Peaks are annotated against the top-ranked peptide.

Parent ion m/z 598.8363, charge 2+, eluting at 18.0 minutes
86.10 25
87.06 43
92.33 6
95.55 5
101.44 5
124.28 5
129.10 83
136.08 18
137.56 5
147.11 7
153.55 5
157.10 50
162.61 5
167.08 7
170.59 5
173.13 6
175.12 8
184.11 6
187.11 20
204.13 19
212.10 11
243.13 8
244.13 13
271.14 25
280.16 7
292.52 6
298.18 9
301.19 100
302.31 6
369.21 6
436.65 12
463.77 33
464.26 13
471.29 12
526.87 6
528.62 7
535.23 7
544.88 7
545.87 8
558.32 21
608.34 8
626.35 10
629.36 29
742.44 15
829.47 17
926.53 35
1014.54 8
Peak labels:
mz,ion
147.11,y1
204.13,y2
301.19,y3
471.29,y5
558.32,y6
629.36,y7
742.44,y8
829.47,y9
926.53,y10
463.77,y10²⁺
157.10,b2
271.14,b3
187.11,y2-NH3
129.10,a2
184.11,NP-CO internal
212.10,NP internal
280.16,PSL-H2O internal
298.18,PSL internal
86.10,Imm-L/I
87.06,Imm-N
First choice: GVNPSLASGLPGK (confidence 99%)
Modified residues: none
Monoisotopic mass: 1195.6561 Da
Precursor error: +1.6 ppm
Backbone bonds with an ion: 10 of 12
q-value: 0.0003
Residues the ladder does not order: G1-V2, G9-L10

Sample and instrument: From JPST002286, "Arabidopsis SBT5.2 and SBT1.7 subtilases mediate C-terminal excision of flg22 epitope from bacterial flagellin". Proteins were digested with trypsin. Data were collected with HCD fragmentation on Q Exactive.